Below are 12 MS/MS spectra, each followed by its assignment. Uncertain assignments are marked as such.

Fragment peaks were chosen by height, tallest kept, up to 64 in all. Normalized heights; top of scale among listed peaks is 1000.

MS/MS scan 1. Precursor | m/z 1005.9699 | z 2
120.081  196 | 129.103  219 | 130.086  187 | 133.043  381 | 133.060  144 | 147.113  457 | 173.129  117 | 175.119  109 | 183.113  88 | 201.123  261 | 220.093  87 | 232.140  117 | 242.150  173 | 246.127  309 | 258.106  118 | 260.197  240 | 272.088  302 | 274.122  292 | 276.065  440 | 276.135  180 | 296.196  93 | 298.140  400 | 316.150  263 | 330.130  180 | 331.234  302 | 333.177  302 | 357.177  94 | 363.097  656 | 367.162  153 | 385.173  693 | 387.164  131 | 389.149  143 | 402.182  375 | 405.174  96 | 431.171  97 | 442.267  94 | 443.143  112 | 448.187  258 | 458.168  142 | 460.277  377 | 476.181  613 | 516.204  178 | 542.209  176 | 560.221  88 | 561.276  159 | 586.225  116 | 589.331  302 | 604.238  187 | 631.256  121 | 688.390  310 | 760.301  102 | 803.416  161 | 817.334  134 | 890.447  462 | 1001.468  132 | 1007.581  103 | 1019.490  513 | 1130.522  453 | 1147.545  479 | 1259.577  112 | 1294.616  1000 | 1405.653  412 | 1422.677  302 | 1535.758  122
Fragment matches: y1+ +K at 147.113; y2+ +I at 260.197; y3+ +A at 331.234; y4+ +E at 460.277; y6+ +VE at 688.390; y7+ +D at 803.416; y8+ +S at 890.447; y9+ +E at 1019.490; y10+ +Q at 1147.545; y11+ +F at 1294.616; y12+ +Q at 1422.677; y13+ +L at 1535.758; b2+ +IS at 201.123; b3+ +D at 316.150; b4+ +C(+57.02) at 476.181; y1-H2O+ at 129.103; y1-NH3+ at 130.086; y4-H2O+ at 442.267; y10-NH3+ at 1130.522; y12-NH3+ at 1405.653; b2-H2O+ at 183.113; b3-H2O+ at 298.140; b4-H2O+ at 458.168; a2+ at 173.129; a4+ at 448.187; int. LQ at 242.150; int. C(+57.02)L-CO at 246.127; int. QE at 258.106; int. C(+57.02)L at 274.122; int. DC(+57.02) at 276.065; int. QF at 276.135; int. EEA at 330.130; int. SDC(+57.02) at 363.097; int. FQE-H2O at 387.164; int. DC(+57.02)L at 389.149; int. C(+57.02)LQ at 402.182; int. FQE at 405.174; immonium F at 120.081; immonium C(cam) at 133.043
Possible identities:
- ISDC(+57.02)LQFQESDVEEAIK (confidence 99%)
Modified residues: carbamidomethylation on C4; Calculated mass: 2009.9252 Da; Share of listed intensity explained: 74%; Cleavages seen: 14 of 16

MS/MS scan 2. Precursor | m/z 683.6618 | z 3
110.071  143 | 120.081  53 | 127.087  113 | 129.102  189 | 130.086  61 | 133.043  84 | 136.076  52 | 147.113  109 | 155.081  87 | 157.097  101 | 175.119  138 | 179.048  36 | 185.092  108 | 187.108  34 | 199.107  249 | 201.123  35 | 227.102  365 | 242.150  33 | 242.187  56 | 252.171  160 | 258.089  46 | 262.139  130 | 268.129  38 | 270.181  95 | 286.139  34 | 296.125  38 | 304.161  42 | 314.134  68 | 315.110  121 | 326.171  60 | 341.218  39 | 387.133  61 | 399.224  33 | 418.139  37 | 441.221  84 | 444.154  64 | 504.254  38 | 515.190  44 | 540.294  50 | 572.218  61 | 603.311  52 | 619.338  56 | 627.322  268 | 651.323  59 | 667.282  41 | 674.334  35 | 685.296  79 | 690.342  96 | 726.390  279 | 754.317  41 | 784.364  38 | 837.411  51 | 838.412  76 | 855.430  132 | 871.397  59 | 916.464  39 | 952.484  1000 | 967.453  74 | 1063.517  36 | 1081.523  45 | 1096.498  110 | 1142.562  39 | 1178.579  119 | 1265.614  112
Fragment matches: y1+ +R at 175.119; y2+ +E at 304.161; y3+ +H at 441.221; y4+ +V at 540.294; y5+ +S at 627.322; y6+ +V at 726.390; y7+ +E at 855.430; y8+ +P at 952.484; y9+ +E at 1081.523; y10+ +P at 1178.579; y11+ +S at 1265.614; b2+ +GP at 155.081; b3+ +C(+57.02) at 315.110; b4+ +E at 444.154; b5+ +Q at 572.218; b6+ +L at 685.296; b7+ +V at 784.364; b8+ +S at 871.397; y7-NH3+ at 838.412; y9-H2O+ at 1063.517; y12-NH3++ at 674.334; b6-H2O+ at 667.282; a2+ at 127.087; int. SP-CO at 157.097; int. SP at 185.092; int. VS at 187.108; int. PE-CO at 199.107; int. PE at 227.102; int. QL at 242.150; int. PC(+57.02) at 258.089; int. SPE-H2O at 296.125; int. SPE at 314.134; int. PEV at 326.171; int. QLV at 341.218; int. PC(+57.02)E at 387.133; int. C(+57.02)EQ at 418.139; int. PC(+57.02)EQ at 515.190; immonium H at 110.071; immonium C(cam) at 133.043
Possible identities:
- GPC(+57.02)EQLVSPEPEVSVHER (confidence 99%)
Modified residues: carbamidomethylation on C3; Calculated mass: 2047.9633 Da; Share of listed intensity explained: 73%; Cleavages seen: 16 of 17

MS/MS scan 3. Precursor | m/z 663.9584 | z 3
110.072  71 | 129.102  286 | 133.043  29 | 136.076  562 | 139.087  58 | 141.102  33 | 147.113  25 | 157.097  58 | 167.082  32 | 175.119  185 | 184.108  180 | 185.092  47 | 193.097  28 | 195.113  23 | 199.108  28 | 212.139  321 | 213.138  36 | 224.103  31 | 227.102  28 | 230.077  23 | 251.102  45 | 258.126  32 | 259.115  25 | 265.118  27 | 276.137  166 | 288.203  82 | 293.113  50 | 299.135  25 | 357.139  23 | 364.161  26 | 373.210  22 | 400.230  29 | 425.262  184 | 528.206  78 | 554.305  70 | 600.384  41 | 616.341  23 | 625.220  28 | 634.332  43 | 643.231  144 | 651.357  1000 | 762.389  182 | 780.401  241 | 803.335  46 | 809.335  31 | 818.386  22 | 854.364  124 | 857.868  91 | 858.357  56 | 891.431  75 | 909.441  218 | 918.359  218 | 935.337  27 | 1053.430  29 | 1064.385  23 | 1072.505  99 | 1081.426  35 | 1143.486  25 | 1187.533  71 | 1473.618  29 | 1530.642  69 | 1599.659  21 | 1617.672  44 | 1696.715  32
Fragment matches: y1+ +R at 175.119; y2+ +L at 288.203; y3+ +H at 425.262; y3++ at 213.138; y4+ +E at 554.305; y5+ +P at 651.357; y6+ +E at 780.401; y7+ +E at 909.441; y8+ +Y at 1072.505; y9+ +D at 1187.533; y13+ at 1473.618; y14+ +G at 1530.642; y15+ +S at 1617.672; y15++ at 809.335; y16++ +P at 857.868; b2+ +M(+15.99)K at 276.137; b9+ at 803.335; b10+ +D at 918.359; b11+ +Y at 1081.426; y5-NH3+ at 634.332; y6-H2O+ at 762.389; y7-H2O+ at 891.431; y15-H2O+ at 1599.659; y16-H2O+ at 1696.715; b2-CH4SO+ at 212.139; b2-H2O+ at 258.126; b10-CH4SO+ at 854.364; a11+ at 1053.430; int. PS-CO at 157.097; int. PS-H2O at 167.082; int. PS at 185.092; int. EP-CO at 199.108; int. EP at 227.102; int. GGD at 230.077; int. YE-CO at 265.118; int. YE at 293.113; int. PSGG at 299.135; int. PEH at 364.161; immonium H at 110.072; immonium Y at 136.076
Possible identities:
- M(+15.99)KPSGGGGDDYEEPEHLR (confidence 98%)
Modified residues: oxidation on M1; Calculated mass: 1988.8534 Da; Share of listed intensity explained: 78%; Cleavages seen: 13 of 17

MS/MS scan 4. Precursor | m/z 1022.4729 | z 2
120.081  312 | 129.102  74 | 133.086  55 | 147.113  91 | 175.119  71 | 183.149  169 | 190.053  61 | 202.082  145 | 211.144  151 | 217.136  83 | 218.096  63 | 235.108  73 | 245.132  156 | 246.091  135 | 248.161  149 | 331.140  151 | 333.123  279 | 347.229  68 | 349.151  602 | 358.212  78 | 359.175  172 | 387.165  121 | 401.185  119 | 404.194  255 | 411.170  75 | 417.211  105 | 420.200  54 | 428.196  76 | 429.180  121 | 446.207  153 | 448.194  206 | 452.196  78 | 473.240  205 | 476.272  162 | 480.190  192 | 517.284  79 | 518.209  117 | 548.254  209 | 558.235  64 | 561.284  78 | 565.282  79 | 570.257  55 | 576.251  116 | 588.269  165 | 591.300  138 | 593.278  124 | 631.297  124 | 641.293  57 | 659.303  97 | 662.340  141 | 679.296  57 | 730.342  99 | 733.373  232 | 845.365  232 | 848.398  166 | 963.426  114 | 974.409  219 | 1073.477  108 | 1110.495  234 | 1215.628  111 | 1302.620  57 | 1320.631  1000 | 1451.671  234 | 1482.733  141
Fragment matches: y1+ +K at 147.113; y8+ at 848.398; y9+ +D at 963.426; y10+ +F at 1110.495; y12+ +PI at 1320.631; y13+ +M at 1451.671; b2+ +FS at 235.108; b3+ +N at 349.151; b4+ +M at 480.190; b5+ +L at 593.278; y1-H2O+ at 129.102; y6-NH3+ at 631.297; y12-H2O+ at 1302.620; b3-H2O+ at 331.140; b5-NH3+ at 576.251; a4+ at 452.196; a5+ at 565.282; int. SNM at 333.123; int. PIF at 358.212; int. NML at 359.175; int. SNML at 446.207; int. PIFD at 473.240; immonium F at 120.081
Possible identities:
- FSNMLMPIFDEAADEVSK (confidence 99%)
Modified residues: none; Calculated mass: 2042.9329 Da; Share of listed intensity explained: 49%; Cleavages seen: 9 of 17

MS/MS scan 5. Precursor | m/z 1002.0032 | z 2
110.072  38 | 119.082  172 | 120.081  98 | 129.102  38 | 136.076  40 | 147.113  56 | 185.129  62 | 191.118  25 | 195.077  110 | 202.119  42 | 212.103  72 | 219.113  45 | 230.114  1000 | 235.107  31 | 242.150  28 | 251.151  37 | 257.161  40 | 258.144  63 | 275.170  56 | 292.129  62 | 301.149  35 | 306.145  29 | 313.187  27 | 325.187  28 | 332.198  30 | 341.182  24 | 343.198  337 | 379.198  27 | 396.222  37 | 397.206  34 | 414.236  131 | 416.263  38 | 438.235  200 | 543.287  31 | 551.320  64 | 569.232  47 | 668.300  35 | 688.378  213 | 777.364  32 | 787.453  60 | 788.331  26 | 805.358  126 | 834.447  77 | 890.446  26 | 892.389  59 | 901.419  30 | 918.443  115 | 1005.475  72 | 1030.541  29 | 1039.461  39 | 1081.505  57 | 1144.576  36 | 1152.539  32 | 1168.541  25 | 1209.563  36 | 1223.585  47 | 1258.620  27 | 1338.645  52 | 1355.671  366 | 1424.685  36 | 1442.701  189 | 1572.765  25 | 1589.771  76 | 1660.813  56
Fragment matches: y1+ +K at 147.113; y2+ +Q at 275.170; y3+ +Y at 438.235; y4+ +I at 551.320; y5+ +H at 688.378; y6+ +V at 787.453; y8+ +NE at 1030.541; y9+ +N at 1144.576; y10+ +N at 1258.620; y11+ +P at 1355.671; y12+ +S at 1442.701; y13+ +F at 1589.771; y14+ +A at 1660.813; b2+ +TQ at 230.114; b3+ +I at 343.198; b4+ +A at 414.236; y1-H2O+ at 129.102; y2-H2O+ at 257.161; y2-NH3+ at 258.144; y11-NH3+ at 1338.645; y12-H2O+ at 1424.685; b2-H2O+ at 212.103; b3-H2O+ at 325.187; b4-H2O+ at 396.222; b4-NH3+ at 397.206; b5-H2O+ at 543.287; a2+ at 202.119; int. IA at 185.129; int. AF-CO at 191.118; int. AF at 219.113; int. FS at 235.107; int. QI at 242.150; int. HI at 251.151; int. YQ at 292.129; int. AFS at 306.145; int. QIA at 313.187; int. IAF at 332.198; int. PNNNE at 569.232; int. PNNNEV at 668.300; immonium H at 110.072; immonium F at 120.081; immonium Y at 136.076
Possible identities:
- TQIAFSPNNNEVHIYQK (confidence 99%)
Modified residues: none; Calculated mass: 2001.9908 Da; Share of listed intensity explained: 76%; Cleavages seen: 14 of 16

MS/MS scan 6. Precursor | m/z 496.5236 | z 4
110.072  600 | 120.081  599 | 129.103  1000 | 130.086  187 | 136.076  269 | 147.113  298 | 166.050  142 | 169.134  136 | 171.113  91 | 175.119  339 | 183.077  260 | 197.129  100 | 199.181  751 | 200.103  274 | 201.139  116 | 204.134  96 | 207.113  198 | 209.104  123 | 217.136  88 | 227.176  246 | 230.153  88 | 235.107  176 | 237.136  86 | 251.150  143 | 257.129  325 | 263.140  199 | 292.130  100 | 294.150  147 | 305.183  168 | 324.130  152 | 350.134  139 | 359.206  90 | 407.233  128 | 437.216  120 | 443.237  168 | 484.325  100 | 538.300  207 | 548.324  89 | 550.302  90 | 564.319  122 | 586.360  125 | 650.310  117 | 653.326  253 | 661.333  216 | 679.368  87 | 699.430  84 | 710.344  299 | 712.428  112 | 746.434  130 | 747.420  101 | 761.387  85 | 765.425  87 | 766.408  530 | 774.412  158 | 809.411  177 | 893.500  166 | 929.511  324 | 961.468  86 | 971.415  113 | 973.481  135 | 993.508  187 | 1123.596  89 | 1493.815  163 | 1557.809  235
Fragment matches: y1+ +K at 147.113; y2+ +M(+15.99) at 294.150; y3+ +L at 407.233; y8+ at 993.508; y13+ at 1557.809; b2+ +AQ at 200.103; y1-H2O+ at 129.103; y1-NH3+ at 130.086; y2-CH4SO+ at 230.153; y8-CH4SO+ at 929.511; y13-CH4SO+ at 1493.815; b2-NH3+ at 183.077; int. HAD at 324.130; int. IHAD at 437.216; immonium H at 110.072; immonium F at 120.081
Possible identities:
- AQIIHADIKPDNFLLM(+15.99)K (confidence 90%)
Modified residues: oxidation on M16; Calculated mass: 1982.0659 Da; Share of listed intensity explained: 37%; Cleavages seen: 6 of 16

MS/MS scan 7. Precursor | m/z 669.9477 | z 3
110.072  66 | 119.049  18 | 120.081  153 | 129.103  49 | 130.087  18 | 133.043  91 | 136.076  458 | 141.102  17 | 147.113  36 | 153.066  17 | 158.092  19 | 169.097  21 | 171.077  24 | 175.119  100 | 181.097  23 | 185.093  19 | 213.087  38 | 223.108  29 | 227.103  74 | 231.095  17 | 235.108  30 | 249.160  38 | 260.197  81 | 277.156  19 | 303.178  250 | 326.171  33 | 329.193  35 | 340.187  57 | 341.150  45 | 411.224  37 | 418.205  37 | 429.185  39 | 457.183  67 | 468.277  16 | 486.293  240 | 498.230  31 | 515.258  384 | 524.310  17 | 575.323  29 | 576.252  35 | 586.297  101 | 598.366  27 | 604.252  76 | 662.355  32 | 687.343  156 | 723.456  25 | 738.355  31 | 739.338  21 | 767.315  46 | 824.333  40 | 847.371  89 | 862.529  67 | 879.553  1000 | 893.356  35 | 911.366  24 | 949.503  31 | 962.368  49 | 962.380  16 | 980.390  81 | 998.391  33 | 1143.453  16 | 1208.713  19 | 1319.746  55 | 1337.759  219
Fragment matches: y1+ +R at 175.119; y3+ +GA at 303.178; y4+ +D at 418.205; y5+ +P at 515.258; y6+ +A at 586.297; y7+ +T at 687.343; y8+ +C(+57.02) at 847.371; b4+ at 457.183; b5+ +F at 604.252; b6+ +Y at 767.315; b7+ +G at 824.333; b8+ +S at 911.366; y1-NH3+ at 158.092; y5-NH3+ at 498.230; b8-H2O+ at 893.356; b9-H2O+ at 980.390; b10-H2O+ at 1143.453; a2+ at 235.108; a4+ at 429.185; int. AP-CO at 141.102; int. AP at 169.097; int. PD-CO at 185.093; int. PD at 213.087; immonium H at 110.072; immonium F at 120.081; immonium C(cam) at 133.043; immonium Y at 136.076
Possible identities:
- DFGHFYGSSYC(+57.02)TAPDGAR (confidence 99%)
Modified residues: carbamidomethylation on C11; Calculated mass: 2006.8217 Da; Share of listed intensity explained: 49%; Cleavages seen: 12 of 17

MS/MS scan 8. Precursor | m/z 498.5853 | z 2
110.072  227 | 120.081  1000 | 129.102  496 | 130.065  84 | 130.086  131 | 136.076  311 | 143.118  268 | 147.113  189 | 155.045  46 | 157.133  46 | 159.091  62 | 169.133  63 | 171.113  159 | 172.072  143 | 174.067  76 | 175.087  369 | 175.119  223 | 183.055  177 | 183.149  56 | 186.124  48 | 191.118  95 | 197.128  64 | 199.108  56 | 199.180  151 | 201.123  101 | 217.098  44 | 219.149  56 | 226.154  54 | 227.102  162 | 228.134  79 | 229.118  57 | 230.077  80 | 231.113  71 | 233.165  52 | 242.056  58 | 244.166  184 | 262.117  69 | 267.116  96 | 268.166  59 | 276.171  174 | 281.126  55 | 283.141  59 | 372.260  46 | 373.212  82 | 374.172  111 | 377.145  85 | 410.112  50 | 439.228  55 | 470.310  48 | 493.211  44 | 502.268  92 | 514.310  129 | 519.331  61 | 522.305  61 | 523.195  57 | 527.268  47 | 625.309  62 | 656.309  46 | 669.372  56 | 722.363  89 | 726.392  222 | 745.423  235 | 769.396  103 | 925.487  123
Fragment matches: none made
Possible identities: unidentified

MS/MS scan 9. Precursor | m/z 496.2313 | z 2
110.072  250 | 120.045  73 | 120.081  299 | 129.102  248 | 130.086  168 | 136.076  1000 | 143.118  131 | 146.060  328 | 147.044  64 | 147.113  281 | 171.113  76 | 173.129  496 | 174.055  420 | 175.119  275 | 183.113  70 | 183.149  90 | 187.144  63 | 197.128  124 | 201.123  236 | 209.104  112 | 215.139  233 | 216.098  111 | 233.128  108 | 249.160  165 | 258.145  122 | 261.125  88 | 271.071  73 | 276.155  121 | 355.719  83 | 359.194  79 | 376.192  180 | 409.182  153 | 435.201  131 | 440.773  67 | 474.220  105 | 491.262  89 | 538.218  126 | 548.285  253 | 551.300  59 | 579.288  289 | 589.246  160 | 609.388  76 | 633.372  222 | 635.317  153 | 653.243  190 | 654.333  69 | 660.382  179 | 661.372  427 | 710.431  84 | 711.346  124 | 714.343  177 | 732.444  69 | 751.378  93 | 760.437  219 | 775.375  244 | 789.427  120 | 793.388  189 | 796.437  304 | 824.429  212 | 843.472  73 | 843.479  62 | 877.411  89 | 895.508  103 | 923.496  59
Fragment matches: none made
Possible identities: unidentified

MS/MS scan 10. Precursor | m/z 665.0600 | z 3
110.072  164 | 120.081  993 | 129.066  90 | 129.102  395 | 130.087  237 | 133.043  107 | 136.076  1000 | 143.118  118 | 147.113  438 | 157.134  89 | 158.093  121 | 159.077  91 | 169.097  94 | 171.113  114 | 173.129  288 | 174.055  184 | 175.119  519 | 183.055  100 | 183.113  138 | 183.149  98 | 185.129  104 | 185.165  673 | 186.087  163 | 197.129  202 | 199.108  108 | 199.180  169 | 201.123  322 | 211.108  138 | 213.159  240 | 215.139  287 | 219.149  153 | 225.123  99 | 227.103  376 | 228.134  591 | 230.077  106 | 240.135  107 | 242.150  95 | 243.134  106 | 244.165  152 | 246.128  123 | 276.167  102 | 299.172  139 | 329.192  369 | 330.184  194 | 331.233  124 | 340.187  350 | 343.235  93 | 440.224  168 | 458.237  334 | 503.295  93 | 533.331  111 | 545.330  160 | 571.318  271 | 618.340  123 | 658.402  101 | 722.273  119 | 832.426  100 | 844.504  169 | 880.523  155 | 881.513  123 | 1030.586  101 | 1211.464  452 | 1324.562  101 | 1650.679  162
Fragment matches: none made
Possible identities: no peptide assigned

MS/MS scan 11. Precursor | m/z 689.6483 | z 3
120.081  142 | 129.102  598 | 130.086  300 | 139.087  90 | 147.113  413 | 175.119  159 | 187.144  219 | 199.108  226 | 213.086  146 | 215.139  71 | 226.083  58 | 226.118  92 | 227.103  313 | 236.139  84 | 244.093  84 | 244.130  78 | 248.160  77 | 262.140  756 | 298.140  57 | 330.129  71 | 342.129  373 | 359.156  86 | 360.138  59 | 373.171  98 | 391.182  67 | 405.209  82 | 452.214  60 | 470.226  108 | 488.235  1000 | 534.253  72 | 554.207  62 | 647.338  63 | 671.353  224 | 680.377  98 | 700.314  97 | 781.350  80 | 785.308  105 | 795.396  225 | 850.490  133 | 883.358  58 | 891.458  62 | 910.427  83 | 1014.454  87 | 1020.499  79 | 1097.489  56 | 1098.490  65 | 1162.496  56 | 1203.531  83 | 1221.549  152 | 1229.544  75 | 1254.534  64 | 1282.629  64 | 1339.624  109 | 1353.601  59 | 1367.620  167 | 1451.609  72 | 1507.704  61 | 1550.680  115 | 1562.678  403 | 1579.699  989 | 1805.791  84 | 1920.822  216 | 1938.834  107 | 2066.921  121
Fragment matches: none made
Possible identities: not identified

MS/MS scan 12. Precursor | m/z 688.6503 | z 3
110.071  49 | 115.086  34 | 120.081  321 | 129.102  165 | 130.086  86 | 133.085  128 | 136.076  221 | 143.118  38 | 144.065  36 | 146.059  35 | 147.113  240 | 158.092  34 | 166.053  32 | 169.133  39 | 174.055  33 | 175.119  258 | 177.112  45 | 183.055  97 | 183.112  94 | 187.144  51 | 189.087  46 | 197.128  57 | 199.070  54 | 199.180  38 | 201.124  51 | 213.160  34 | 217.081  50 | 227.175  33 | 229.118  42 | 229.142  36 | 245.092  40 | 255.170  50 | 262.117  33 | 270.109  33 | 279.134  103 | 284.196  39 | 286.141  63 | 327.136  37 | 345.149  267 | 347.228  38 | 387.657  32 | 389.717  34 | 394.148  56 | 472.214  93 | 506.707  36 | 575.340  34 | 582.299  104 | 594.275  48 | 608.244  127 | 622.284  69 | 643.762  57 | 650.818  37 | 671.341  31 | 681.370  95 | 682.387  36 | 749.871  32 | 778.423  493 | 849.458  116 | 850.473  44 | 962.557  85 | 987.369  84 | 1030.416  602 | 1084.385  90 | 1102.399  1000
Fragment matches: none made
Possible identities: unknown

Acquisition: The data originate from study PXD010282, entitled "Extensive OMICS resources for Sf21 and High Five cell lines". The study covers Spodoptera frugiperda and Trichoplusia ni. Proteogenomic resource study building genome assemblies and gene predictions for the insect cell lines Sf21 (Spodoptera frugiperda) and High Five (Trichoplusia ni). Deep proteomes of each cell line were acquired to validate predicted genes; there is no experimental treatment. Digestion enzyme: trypsin. Fragment m/z values are singly charged equivalents where a charge could be assigned, and as recorded otherwise.